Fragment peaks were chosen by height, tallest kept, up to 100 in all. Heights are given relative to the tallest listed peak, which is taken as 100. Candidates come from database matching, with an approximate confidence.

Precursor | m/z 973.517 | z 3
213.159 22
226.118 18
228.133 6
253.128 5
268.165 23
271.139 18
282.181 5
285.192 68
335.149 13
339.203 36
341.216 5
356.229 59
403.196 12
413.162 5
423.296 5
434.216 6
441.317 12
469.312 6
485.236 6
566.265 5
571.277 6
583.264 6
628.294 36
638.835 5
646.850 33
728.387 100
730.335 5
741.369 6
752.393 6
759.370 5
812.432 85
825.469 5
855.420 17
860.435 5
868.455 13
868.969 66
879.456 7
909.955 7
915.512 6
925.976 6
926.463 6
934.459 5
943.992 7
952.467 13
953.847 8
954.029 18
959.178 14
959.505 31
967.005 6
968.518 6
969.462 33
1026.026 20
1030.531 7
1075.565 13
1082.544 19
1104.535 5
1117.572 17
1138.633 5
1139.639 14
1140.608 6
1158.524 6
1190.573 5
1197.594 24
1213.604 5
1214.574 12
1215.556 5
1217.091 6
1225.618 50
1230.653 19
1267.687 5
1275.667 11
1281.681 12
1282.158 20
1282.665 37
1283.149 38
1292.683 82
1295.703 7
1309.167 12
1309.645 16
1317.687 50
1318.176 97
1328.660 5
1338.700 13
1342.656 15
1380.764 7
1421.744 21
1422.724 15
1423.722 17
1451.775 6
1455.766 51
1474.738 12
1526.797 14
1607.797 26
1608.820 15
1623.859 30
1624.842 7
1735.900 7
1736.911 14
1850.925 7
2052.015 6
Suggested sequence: [+43.0058]-IKAIGNEVTVDKWEPLLNNLGHVC[+57.0215]R
Assignment confidence: 0.95
Other contenders: none
Mods: carbamylation on the N-terminus and carbamidomethylation on C24 | Cleavages seen: 18 of 24 | Protein match: Cell division cycle protein 16 homolog (CDC16, Q13042) | Observed mass: 2917.529 Da
Fragment ions: y11 1292.683; b2 285.192; b3 356.229; y23++ 1317.687; y21++ 1225.618; y22++ isotope 1282.665; y5 628.294; b3-NH3 339.203; y8 969.462; y11++ 646.850; y13 1607.797; b2-NH3 268.165; y12 1421.744; y17++ 1026.026; y22++ 1282.158; y9 1082.544; y7 855.420; b14-H2O 1608.820; y14 isotope 1736.911; y18++ 1075.565; y14++ 868.455; y2 335.149; y23-NH3++ 1309.167; a4 441.317; y11-NH3 1275.667; y15 1850.925; y14 1735.900; y3 434.216; y15++ 925.976; y16-NH3++ 967.005; b7-NH3 752.393; y8++ 485.236; y21-NH3++ 1217.091; y4 571.277; b4 469.312; y6 741.369; int(LN) 228.133; int(LLN) 341.216

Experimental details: Material from Homo sapiens was analysed. The sample: strain: LoVo. Peptides were produced with trypsin as the protease. MS2 fragmentation method: HCD.